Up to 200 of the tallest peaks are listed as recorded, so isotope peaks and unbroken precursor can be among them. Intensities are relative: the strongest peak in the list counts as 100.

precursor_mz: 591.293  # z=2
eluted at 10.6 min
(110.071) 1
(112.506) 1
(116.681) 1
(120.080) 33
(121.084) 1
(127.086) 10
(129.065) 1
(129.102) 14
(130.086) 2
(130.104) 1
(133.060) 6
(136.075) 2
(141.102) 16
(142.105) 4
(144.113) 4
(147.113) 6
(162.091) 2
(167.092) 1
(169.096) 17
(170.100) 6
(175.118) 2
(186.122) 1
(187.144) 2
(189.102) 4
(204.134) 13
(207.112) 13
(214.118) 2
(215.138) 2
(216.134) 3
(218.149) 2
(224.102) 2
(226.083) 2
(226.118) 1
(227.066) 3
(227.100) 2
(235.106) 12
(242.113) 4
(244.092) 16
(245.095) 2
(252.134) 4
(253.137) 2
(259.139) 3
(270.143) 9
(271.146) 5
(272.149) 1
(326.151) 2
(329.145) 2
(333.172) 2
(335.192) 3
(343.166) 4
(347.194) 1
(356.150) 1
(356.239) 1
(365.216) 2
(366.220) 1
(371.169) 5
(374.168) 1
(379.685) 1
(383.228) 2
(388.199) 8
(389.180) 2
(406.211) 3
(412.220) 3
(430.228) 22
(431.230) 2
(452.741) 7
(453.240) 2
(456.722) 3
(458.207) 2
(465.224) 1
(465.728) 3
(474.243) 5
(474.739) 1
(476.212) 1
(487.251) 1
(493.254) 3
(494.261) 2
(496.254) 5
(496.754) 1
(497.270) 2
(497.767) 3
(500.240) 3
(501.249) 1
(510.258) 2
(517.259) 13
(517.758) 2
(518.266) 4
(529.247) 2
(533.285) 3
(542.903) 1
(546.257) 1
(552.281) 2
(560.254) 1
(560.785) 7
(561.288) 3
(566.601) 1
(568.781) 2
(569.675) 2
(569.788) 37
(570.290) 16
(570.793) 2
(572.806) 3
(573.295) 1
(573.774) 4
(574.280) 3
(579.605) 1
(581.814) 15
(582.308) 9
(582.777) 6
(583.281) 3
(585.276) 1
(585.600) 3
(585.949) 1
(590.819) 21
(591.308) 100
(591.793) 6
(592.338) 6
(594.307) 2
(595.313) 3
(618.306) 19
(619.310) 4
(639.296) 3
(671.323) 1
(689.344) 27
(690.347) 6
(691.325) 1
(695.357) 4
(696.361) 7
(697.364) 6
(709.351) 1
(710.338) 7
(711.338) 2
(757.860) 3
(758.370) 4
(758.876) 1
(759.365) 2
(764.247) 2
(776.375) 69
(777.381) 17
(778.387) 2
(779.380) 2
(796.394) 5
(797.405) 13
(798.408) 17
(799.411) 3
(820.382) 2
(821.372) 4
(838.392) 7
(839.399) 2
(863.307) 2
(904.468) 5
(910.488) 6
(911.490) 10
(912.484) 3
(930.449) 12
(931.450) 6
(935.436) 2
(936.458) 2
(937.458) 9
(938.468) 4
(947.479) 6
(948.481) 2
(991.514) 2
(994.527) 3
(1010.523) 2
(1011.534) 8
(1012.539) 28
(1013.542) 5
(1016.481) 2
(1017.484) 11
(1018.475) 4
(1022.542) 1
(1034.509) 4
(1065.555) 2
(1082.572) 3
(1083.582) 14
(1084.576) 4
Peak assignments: 147.113 = y1 +K | 204.134 = y2 +G | 333.172 = y3 +E | 430.228 = y4 +P | 517.259 = y5 +S | 618.306 = y6 +T | 689.344 = y7 +A | 776.375 = y8 +S | 947.479 = y9 +K(carb) | 474.243 = y9^2+ | 1034.509 = y10 +S | 235.106 = b2 +FS | 406.211 = b3 +K(carb) | 129.102 = y1-H2O | 130.086 = y1-NH3 | 186.122 = y2-H2O | 412.220 = y4-H2O | 500.240 = y5-NH3 | 758.370 = y8-H2O | 379.685 = y8-H2O^2+ | 930.449 = y9-NH3 | 465.728 = y9-NH3^2+ | 1017.484 = y10-NH3 | 388.199 = b3-H2O | 389.180 = b3-NH3 | 476.212 = b4-NH3 | 546.257 = b5-H2O | 207.112 = a2 | 582.777 = parent-NH3^2+ | 227.100 = internal PE | 259.139 = internal SK(carb) | 120.080 = Imm-F | 121.084 = Imm-F iso1 | 130.104 = y1-H2O iso1 | 431.230 = y4 iso1 | 518.266 = y5 iso1 | 583.281 = parent-NH3^2+ iso1 | 619.310 = y6 iso1 | 690.347 = y7 iso1 | 777.381 = y8 iso1 | 778.387 = y8 iso2 | 931.450 = y9-NH3 iso1 | 948.481 = y9 iso1
First choice: FSK(carb)SATSPEGK, probability 90%
PTMs: carbamylation on K3 | Molecular formula: C50H80N14O19 | Monoisotopic mass: 1180.5724 Da | Bond coverage: 10 of 10 | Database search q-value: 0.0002 | Protein: Elongation factor 2 (EEF2, P13639) | Observed mass: 1180.571 Da | Residues the ladder does not order: none

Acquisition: The sample was taken from Homo sapiens. Biopsy ground in liquid nitrogen, TCA/acetone precipitation, urea solubilisation, reduction/alkylation, trypsin digestion; EASY-nLC 1200 nanoflow LC, Orbitrap Exploris 480, label-free. Experimental condition: material: colon biopsy tissue; clinical group: severe ulcerative colitis; treatment: none (no infliximab history). Proteins were subjected to digestion with trypsin. Peptides were fragmented with HCD and the spectra were recorded on Orbitrap Exploris 480.